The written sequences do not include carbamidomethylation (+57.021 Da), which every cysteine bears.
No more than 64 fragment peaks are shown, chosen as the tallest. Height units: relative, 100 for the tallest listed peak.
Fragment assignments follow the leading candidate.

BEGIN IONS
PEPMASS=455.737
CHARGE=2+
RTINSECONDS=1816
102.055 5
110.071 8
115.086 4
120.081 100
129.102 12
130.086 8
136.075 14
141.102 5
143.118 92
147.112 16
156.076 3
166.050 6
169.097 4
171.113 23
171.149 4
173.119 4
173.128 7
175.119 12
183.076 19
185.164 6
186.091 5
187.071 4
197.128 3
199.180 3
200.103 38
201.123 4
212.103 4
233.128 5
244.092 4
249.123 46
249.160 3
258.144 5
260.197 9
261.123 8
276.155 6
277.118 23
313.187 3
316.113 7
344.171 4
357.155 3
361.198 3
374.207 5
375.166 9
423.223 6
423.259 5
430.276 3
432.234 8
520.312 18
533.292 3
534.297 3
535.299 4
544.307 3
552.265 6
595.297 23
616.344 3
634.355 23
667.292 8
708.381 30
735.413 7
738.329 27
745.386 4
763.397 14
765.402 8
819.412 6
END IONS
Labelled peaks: y1 = 147.112, y2 = 260.197, y3 = 423.259, y4 = 520.312, y5 = 634.355, y6 = 763.397, b2 = 277.118, y1-H2O = 129.102, y1-NH3 = 130.086, y6-H2O = 745.386, a2 = 249.123, internal-PYL = 374.207, internal-NPY = 375.166, immonium E = 102.055, immonium F = 120.081, immonium Y = 136.075
Shortlist:
  FENPYLK, firm
Modifications: none
Molecular formula: C44H63N9O12
Bond coverage: 6 of 6
Organism: Escherichia coli
Apparently also in the isolation window: GLADEFEK, 2+, precursor 454.72. Ions: b2 = 171.113, y2 = 276.155, y3 = 423.223, y4 = 552.265, y5 = 667.292, y6 = 738.329

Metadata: Sampled organism(s): Escherichia coli. Digestion was done with trypsin. The instrument in this experiment was Orbitrap Fusion; ions were fragmented by HCD.